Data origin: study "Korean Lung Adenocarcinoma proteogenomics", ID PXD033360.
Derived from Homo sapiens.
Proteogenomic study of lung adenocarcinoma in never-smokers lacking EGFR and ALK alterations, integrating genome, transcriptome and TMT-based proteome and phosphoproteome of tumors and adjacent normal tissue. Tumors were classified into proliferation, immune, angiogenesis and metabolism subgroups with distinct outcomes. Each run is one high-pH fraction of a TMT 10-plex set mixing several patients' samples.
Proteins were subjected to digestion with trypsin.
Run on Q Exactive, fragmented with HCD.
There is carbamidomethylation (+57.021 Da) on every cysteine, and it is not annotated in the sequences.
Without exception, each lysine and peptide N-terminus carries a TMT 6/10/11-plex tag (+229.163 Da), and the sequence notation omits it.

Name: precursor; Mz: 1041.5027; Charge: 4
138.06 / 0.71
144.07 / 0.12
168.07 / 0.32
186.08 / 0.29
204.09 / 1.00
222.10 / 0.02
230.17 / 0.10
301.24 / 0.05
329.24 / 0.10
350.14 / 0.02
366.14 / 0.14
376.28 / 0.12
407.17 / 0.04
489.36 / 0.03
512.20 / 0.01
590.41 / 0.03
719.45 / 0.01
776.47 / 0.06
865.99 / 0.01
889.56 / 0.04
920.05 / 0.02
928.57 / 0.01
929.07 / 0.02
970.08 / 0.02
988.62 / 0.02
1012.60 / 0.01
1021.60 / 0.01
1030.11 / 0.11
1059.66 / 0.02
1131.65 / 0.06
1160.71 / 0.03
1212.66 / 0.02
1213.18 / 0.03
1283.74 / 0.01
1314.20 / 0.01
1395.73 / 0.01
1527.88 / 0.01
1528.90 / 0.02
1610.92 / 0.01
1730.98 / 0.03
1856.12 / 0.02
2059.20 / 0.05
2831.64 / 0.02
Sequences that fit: {"VPGNVTAVLGETLK plus an N-glycan near 2305 Da; its composition is open, taking the precursor as the M+2 isotope peak": "90%"}
Neutral mass: 4161.982 Da
Fragment matches:
oxonium HexNAc fragment 138.06
oxonium HexNAc fragment 144.07
oxonium HexNAc-2H2O 168.07
oxonium HexNAc-H2O 186.08
oxonium HexNAc 204.09
cleaved tag 230.17
a1 301.24
b1 329.24
oxonium HexHexNAc 366.14
y1 376.28
y2 489.36
oxonium HexHexNAcFuc 512.20
y3 590.41
y4 719.45
y5 776.47
y6 889.56
Y0²⁺ 928.57
Y0²⁺ 13C 929.07
y7 988.62
Y1²⁺ 1030.11
y8 1059.66
Y2²⁺ 1131.65
y9 1160.71
Y3²⁺ 1212.66
Y0 1856.12
Y1 2059.20